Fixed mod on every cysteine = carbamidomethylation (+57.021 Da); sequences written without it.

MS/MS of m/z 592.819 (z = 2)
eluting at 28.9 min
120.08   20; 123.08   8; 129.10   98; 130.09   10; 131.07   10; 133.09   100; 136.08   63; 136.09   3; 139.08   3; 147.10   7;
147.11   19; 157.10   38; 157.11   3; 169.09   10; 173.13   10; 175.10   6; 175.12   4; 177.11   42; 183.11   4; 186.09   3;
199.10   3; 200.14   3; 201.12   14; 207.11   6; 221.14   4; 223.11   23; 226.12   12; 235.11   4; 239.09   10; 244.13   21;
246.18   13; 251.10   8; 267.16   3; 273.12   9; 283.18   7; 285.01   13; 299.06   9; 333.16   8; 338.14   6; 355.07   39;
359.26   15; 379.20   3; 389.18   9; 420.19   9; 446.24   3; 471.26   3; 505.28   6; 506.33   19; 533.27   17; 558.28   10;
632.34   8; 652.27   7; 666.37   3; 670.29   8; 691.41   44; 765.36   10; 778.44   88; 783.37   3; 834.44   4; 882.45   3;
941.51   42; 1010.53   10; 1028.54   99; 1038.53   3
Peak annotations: [(147.11, "y1 +K"), (246.18, "y2 +V"), (359.26, "y3 +L"), (506.33, "y4 +F"), (691.41, "y6 +GQ"), (778.44, "y7 +S"), (941.51, "y8 +Y"), (471.26, "y8²⁺"), (1028.54, "y9 +S"), (157.10, "b1 +(+43.01)-I"), (244.13, "b2 +S"), (1038.53, "b9"), (130.09, "y1-NH3"), (1010.53, "y9-H2O"), (226.12, "b2-H2O"), (389.18, "b3-H2O"), (129.10, "a1"), (379.20, "a3"), (186.09, "int GQ"), (223.11, "int SY-CO"), (251.10, "int SY"), (273.12, "int SGQ"), (333.16, "int GQF"), (338.14, "int SYS"), (420.19, "int SGQF"), (446.24, "int GQFL"), (120.08, "imm(F)"), (136.08, "imm(Y)")]
Likeliest peptide: (+43.01)-ISYSGQFLVK (0.99)
PTMs: carbamylation on the N-terminus | Calculated mass: 1183.6237 Da | Species: Homo sapiens | Precursor neutral mass: 1183.623 Da | Residues the ladder does not order: G5-Q6

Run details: The sample derives from Homo sapiens. The digesting enzyme was trypsin. Precursor fragmentation: HCD.